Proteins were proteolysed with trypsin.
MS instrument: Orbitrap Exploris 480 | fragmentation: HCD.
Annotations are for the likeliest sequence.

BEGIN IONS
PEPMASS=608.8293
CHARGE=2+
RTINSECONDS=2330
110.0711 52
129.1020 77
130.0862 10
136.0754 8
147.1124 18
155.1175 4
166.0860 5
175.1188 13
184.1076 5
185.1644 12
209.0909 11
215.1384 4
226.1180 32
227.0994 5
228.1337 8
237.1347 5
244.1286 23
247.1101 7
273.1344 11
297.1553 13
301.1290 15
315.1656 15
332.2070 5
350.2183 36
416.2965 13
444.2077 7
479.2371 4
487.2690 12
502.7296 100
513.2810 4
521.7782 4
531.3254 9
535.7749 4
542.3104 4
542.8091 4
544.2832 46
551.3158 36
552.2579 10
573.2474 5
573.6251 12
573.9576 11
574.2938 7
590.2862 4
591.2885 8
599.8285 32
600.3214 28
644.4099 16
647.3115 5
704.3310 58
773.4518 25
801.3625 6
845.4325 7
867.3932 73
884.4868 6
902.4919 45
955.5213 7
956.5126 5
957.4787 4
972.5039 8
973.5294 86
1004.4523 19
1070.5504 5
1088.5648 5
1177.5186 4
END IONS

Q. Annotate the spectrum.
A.
147.1124 → y1
416.2965 → y3
531.3254 → y4
644.4099 → y5
773.4518 → y6
902.4919 → y7
973.5294 → y8
487.2690 → y8^2
551.3158 → y9^2
244.1286 → b2
315.1656 → b3
444.2077 → b4
573.2474 → b5
801.3625 → b7
479.2371 → b8^2
1070.5504 → b9
535.7749 → b9^2
129.1020 → y1-18
130.0862 → y1-17
884.4868 → y7-18
955.5213 → y8-18
956.5126 → y8-17
542.3104 → y9-18^2
542.8091 → y9-17^2
226.1180 → b2-18
227.0994 → b2-17
297.1553 → b3-18
599.8285 → precursor-18^2
600.3214 → precursor-17^2

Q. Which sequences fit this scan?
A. DKAEELDRLK [high, 99%]

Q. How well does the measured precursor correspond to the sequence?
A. The theoretical m/z is 608.8302, which gives an error of -1.5 ppm.

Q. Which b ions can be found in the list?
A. b2, b3, b4, b5, b7, b8 and b9.

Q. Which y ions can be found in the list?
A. y1, y3, y4, y5, y6, y7, y8 and y9.

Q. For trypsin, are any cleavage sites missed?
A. Total missed: 2 (after K2 and R8).